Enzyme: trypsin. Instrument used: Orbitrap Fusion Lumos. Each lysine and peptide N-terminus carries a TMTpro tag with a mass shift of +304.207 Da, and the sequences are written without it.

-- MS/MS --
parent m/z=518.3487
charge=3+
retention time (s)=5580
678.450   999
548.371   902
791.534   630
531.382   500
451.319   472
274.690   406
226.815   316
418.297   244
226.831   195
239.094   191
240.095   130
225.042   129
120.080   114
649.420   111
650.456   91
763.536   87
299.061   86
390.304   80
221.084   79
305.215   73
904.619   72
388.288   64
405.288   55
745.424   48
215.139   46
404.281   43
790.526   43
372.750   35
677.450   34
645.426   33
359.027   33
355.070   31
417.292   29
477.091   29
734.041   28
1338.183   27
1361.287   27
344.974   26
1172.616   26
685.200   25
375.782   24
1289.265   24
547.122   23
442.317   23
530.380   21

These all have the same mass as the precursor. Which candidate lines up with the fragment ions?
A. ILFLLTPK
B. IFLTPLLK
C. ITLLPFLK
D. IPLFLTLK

A, i.e. ILFLLTPK.

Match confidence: 99%
Peak annotations: 451.319 y1; 548.371 y2; 274.690 y2++; 649.420 y3; 418.297 b1; 531.382 b2; 678.450 b3; 791.534 b4; 904.619 b5; 372.750 y4-H2O++; 390.304 a1; 650.456 a3; 763.536 a4; 215.139 int LT; 120.080 Imm-F; 305.215 tag ion